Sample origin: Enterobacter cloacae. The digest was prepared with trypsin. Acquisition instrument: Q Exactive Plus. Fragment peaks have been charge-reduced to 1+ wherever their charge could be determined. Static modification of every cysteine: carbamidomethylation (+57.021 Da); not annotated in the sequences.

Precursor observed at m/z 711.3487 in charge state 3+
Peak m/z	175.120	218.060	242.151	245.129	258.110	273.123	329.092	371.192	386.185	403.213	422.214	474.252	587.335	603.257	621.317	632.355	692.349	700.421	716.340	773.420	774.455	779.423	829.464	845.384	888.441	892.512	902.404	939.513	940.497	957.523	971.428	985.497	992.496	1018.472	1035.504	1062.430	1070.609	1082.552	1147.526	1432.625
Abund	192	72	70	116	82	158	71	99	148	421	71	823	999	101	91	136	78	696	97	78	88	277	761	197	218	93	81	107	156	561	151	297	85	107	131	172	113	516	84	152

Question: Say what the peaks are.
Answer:
mz,ion
587.34,y5
474.25,y4
829.46,y7
700.42,y6
957.52,y8
403.21,y3
845.38,b7
175.12,y1
1062.43,b9
940.50,y8-NH3
1432.63,b12
386.19,y3-NH3
1070.61,y9
939.51,y8-H2O
603.26,b5
371.19,internal-LQE
716.34,b6
258.11,internal-QE
902.40,b8
218.06,internal-GC
242.15,internal-LQ

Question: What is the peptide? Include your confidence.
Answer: ACKNELEGCLQELIAPMR
Probability correct: 99%
Next best: none in contention

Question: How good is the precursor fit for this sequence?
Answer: That is an error of +0.9 ppm, since the calculated m/z is 711.3481.

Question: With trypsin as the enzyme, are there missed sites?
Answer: Yes; the enzyme missed 1, after K3.